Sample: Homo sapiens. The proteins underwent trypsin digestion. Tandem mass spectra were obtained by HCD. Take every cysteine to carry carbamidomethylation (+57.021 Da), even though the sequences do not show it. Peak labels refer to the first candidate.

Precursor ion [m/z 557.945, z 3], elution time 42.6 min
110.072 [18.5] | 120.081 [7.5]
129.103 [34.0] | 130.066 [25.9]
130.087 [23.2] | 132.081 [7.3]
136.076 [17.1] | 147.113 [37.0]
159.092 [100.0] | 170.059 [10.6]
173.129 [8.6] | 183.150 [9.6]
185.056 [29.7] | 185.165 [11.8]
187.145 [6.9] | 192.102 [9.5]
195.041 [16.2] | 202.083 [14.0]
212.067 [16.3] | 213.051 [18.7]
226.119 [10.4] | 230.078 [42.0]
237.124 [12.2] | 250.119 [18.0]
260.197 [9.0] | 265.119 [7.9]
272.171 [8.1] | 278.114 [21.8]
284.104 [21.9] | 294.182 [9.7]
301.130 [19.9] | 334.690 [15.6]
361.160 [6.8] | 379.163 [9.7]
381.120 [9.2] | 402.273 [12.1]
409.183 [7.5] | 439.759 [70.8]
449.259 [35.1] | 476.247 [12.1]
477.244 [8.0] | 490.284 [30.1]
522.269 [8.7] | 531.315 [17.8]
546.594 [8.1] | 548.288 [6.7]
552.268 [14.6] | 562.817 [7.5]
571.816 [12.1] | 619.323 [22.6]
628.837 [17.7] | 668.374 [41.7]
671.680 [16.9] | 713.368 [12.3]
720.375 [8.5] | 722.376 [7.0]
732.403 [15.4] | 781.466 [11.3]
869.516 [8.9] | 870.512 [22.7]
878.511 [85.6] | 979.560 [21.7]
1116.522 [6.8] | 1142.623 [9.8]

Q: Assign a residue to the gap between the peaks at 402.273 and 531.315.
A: The gap amounts to 129.042; the matching residue is glutamate (E) at residue mass 129.043.

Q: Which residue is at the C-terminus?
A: K = lysine.

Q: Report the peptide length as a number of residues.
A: The peptide is 14 residues long.

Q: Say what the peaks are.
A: y1 (147.113); y2 (260.197); y4 (402.273); y5 (531.315); y6 (668.374); y6^2 (334.690); y7 (781.466); y8 (878.511); y8^2 (439.759); y9 (979.560); y9^2 (490.284); y10 (1142.623); y10^2 (571.816); y11^2 (628.837); b2 (230.078); y1-H2O (129.103); y1-NH3 (130.087); y12-NH3^2 (713.368); b2-H2O (212.067); b2-NH3 (213.051); a2 (202.083); parent-NH3^3 (552.268); internal YT-CO (237.124); internal NY-CO (250.119); internal YT (265.119); internal NY (278.114); internal NW (301.130); internal NYT (379.163); internal HEAA (409.183); internal PLHE (477.244); internal PLHEA (548.288); internal PLHEAA (619.323); imm. H (110.072); imm. Y (136.076); imm. W (159.092)

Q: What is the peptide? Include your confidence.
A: DNWNYTPLHEAAIK
Confidence in the match: 0.99

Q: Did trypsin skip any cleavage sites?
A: It has none.

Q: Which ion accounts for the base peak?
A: The signal at m/z 159.092 is annotated imm. W: the immonium ion of tryptophan.

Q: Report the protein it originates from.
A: Poly [ADP-ribose] polymerase tankyrase-1 (TNKS, O95271), residues 279 to 292; it is shared, with other genes numbering 1.